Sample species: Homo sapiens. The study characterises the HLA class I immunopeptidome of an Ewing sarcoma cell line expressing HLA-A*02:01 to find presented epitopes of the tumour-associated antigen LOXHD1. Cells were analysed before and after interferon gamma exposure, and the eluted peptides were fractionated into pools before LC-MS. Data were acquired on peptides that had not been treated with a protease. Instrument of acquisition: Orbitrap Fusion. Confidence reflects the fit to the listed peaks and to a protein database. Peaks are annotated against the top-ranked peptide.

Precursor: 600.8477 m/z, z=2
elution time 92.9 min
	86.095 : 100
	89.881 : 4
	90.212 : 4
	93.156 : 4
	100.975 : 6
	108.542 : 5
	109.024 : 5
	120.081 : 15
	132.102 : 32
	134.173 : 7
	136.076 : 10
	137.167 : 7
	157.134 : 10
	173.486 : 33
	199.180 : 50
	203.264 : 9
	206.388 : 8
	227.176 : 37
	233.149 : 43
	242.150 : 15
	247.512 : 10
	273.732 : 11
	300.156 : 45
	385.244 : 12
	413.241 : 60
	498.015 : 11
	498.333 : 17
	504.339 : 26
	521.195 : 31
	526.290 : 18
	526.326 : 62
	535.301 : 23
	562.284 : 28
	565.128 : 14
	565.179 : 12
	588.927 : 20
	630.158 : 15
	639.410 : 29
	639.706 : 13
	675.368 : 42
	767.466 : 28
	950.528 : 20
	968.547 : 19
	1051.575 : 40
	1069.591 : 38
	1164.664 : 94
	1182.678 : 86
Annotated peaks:
132.10 y1 +L
233.15 y2 +T
562.28 y5 +QNS
675.37 y6 +I
227.18 b2 +IL
413.24 b4 +AD
526.33 b5 +I
639.41 b6 +I
767.47 b7 +Q
968.55 b9 +NS
1069.59 b10 +T
950.53 b9-H2O
1051.58 b10-H2O
199.18 a2
385.24 a4
498.33 a5
242.15 internal IQ
300.16 internal LAD
86.10 imm L/I
Sequences that fit:
1) ILADIIQNSTL (confidence 99%)
Modified residues: none | Bonds covered: 7 of 10 | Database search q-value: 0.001 | Observed mass: 1199.681 Da